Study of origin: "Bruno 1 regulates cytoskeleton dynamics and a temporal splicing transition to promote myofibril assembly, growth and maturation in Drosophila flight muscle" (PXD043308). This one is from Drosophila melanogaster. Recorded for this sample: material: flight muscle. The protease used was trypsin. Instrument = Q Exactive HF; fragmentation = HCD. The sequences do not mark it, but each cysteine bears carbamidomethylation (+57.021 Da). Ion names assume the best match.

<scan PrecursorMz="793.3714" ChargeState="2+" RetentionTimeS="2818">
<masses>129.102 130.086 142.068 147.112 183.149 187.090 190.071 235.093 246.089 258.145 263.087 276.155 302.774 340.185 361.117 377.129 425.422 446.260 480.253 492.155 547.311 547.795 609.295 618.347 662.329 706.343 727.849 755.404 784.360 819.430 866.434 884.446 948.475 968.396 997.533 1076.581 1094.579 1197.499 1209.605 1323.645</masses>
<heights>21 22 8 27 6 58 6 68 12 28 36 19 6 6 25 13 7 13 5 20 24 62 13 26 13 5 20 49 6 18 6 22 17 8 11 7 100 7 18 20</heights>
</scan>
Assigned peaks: y1 = 147.112, y2 = 276.155, y4 = 446.260, y5 = 547.311, y6 = 618.347, y7 = 755.404, y8 = 884.446, y9 = 997.533, y10 = 1094.579, y10²⁺ = 547.795, y11 = 1209.605, y12 = 1323.645, y12²⁺ = 662.329, y13²⁺ = 727.849, b2 = 263.087, b3 = 377.129, b4 = 492.155, b8 = 968.396, b11 = 1197.499, y1-H2O = 129.102, y1-NH3 = 130.086, y2-H2O = 258.145, y8-H2O = 866.434, y10-H2O = 1076.581, a2 = 235.093, p-H2O²⁺ = 784.360, int. MN = 246.089, int. PLE = 340.185, int. MND = 361.117
Potential peptides:
1. MMNDPLEHATGIEK [99%]
Modifications: none; Calculated mass: 1584.7276 Da; Explained intensity: 83%; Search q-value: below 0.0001; Taxon: Drosophila melanogaster; Observed mass: 1584.728 Da; Residues whose order the peaks leave open: none